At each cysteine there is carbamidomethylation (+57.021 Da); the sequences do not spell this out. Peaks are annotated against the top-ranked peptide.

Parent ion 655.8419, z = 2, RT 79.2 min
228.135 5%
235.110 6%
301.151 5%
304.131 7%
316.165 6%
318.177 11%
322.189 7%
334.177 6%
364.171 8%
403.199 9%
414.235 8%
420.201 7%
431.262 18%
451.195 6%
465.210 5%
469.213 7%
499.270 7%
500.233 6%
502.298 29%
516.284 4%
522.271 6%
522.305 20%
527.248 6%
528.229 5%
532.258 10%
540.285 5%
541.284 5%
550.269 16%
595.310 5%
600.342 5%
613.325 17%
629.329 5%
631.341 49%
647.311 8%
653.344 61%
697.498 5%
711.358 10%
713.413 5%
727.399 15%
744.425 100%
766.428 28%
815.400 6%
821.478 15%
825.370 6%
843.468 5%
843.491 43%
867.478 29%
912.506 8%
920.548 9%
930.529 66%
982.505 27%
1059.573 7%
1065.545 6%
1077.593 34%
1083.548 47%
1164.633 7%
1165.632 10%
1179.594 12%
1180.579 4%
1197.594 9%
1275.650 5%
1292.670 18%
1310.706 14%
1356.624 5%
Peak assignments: 228.14 (b2), 322.19 (y2), 522.31 (y4), 527.25 (b5-H2O), 528.23 (b5-NH3), 653.34 (y5), 766.43 (y6), 867.48 (y7), 982.51 (y8), 1065.55 (y9-H2O), 1083.55 (y9), 1179.59 (y10-H2O), 1180.58 (y10-NH3), 1197.59 (y10)
Interpretation: LNTDTIMSIFR (firm, 99%)
Molecular formula: C57H95N15O18S
Calculated monoisotopic mass: 1309.6700 Da
Share of listed intensity explained: 28%
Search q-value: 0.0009
Order not fixed by the main ion series: S8-I9, F10-R11
Probable co-eluting peptide: FSFSVLEALNGK [z=2] - 235.11 (b2), 318.18 (y3), 431.26 (y4), 502.30 (y5), 631.34 (y6), 744.43 (y7), 843.49 (y8), 930.53 (y9), 1077.59 (y10), 1164.63 (y11)

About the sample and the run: The sample is from Adineta vaga. Sample conditions: material: whole animal soluble protein extract. Protein digestion was performed with trypsin. Instrument: timsTOF Pro.